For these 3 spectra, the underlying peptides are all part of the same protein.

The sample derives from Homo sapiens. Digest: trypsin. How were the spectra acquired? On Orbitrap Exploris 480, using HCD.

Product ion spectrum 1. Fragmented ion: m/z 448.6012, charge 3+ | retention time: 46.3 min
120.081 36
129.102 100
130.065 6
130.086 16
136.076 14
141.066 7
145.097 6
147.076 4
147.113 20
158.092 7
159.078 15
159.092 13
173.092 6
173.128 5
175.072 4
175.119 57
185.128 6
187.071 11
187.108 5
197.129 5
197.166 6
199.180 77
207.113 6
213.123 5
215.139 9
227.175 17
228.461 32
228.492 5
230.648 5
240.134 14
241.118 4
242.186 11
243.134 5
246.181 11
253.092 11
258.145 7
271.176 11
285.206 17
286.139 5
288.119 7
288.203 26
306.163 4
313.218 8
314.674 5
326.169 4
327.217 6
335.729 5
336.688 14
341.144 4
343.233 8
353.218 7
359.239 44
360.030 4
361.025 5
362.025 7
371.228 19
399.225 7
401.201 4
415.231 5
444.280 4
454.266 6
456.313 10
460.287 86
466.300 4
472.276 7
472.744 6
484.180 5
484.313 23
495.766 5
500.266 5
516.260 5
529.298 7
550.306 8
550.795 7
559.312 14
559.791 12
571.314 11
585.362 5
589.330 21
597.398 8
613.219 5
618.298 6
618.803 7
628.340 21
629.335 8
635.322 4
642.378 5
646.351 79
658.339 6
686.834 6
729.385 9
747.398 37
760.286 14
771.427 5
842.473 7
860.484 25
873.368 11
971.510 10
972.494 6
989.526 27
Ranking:
1. LLKEITGETALR [0.99]
Peak identities: 141.066 = int(TG-H2O); 145.097 = int(TA-CO); 158.092 = y1-NH3; 159.078 = int(TG); 173.092 = int(TA); 175.119 = y1; 185.128 = int(AL); 187.071 = int(GE); 197.129 = int(IT-H2O); 199.180 = a2; 215.139 = int(IT); 227.175 = b2; 230.648 = y4^2; 240.134 = int(KE-H2O); 242.186 = int(LK); 243.134 = int(EI); 258.145 = int(KE); 271.176 = y2-NH3; 288.119 = int(TGE); 288.203 = y2; 314.674 = y6-H2O^2; 353.218 = int(LKE-H2O); 359.239 = y3; 371.228 = int(LKE); 401.201 = int(EITG); 460.287 = y4; 466.300 = b4-H2O; 472.276 = int(KEIT); 484.313 = b4; 550.306 = y10-H2O^2; 559.312 = y10^2; 571.314 = y5-H2O; 589.330 = y5; 597.398 = b5; 628.340 = y6-H2O; 646.351 = y6; 729.385 = y7-H2O; 747.398 = y7; 842.473 = y8-H2O; 860.484 = y8; 971.510 = y9-H2O; 972.494 = y9-NH3; 989.526 = y9

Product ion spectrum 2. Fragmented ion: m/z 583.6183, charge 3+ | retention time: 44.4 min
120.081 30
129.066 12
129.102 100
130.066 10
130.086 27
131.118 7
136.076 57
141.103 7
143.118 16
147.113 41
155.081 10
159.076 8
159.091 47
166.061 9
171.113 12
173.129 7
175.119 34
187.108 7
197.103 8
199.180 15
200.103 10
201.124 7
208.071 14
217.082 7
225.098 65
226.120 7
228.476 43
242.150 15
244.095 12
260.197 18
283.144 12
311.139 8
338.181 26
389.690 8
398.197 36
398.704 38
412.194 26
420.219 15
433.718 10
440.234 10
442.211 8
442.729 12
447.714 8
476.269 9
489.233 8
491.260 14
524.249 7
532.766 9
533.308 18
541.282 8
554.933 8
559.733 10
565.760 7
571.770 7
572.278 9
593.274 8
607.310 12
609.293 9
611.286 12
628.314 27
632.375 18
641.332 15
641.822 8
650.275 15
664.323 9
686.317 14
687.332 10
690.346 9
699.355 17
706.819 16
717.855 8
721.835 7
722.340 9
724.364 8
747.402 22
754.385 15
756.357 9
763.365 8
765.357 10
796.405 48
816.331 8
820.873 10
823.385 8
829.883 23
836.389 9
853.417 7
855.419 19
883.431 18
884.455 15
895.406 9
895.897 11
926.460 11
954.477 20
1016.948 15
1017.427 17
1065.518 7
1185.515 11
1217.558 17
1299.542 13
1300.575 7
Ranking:
1. AGWKENHATFMSELK [0.99]
Peak identities: 120.081 = imm. F; 129.066 = b2; 129.102 = y1-H2O; 130.086 = y1-NH3; 147.113 = y1; 159.091 = imm. W; 260.197 = y2; 412.194 = b7^2; 447.714 = b8^2; 476.269 = y4; 489.233 = b9-H2O^2; 571.770 = b10^2; 572.278 = b5; 607.310 = y5; 686.317 = b6; 717.855 = y12^2; 754.385 = y6; 823.385 = b7; 855.419 = y7; 926.460 = y8

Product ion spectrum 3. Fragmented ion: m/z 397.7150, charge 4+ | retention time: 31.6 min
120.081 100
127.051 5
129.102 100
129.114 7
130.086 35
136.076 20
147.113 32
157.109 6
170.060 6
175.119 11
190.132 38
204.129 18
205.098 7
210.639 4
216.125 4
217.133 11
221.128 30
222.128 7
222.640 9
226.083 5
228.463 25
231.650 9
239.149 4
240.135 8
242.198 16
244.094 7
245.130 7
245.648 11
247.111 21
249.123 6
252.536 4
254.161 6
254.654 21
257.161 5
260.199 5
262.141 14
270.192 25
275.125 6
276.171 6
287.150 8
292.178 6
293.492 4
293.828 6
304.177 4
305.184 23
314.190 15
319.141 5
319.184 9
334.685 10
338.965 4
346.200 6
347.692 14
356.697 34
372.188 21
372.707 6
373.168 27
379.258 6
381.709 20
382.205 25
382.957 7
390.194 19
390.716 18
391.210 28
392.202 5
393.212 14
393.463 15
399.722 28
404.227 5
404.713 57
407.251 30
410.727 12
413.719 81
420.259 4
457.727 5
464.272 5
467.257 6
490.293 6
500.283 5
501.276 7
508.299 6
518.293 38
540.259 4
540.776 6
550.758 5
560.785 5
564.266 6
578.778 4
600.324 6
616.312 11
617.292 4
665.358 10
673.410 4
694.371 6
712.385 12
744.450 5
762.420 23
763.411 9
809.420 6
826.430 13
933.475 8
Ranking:
1. RLHTFGNPFKQDK [0.99]
Peak identities: 120.081 = imm. F; 129.102 = y1-H2O; 129.114 = a1; 130.086 = y1-NH3; 147.113 = y1; 204.129 = b3^2; 205.098 = int(FG); 217.133 = int(PF-CO); 221.128 = int(TF-CO); 242.198 = a2; 244.094 = int(QD); 245.130 = int(PF); 245.648 = b4-H2O^2; 249.123 = int(TF); 254.654 = b4^2; 257.161 = int(KQ); 262.141 = y2; 270.192 = b2; 276.171 = int(FK); 319.141 = int(FGN); 319.184 = b5-H2O^2; 347.692 = b6-H2O^2; 356.697 = b6^2; 372.188 = y3-H2O; 372.707 = y6-H2O^2; 373.168 = y3-NH3; 379.258 = a3; 381.709 = y6^2; 390.194 = y3; 393.212 = prec-H2O^4; 393.463 = prec-NH3^4; 404.227 = int(FKQ); 404.713 = b7-H2O^2; 407.251 = b3; 413.719 = b7^2; 490.293 = b4-H2O; 500.283 = y4-H2O; 508.299 = b4; 518.293 = y4; 540.776 = y9^2; 616.312 = int(PFKQD); 665.358 = y5; 694.371 = b6-H2O; 712.385 = b6; 762.420 = y6; 826.430 = b7; 933.475 = y8

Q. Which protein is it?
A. Integrator complex subunit 6-like (INTS6L, Q5JSJ4).

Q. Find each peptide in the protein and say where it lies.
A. AGWKENHATFMSELK (64-78), LLKEITGETALR (472-483), RLHTFGNPFKQDK (578-590).

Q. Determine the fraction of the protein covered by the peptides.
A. They cover 40 of 861 residues (5%).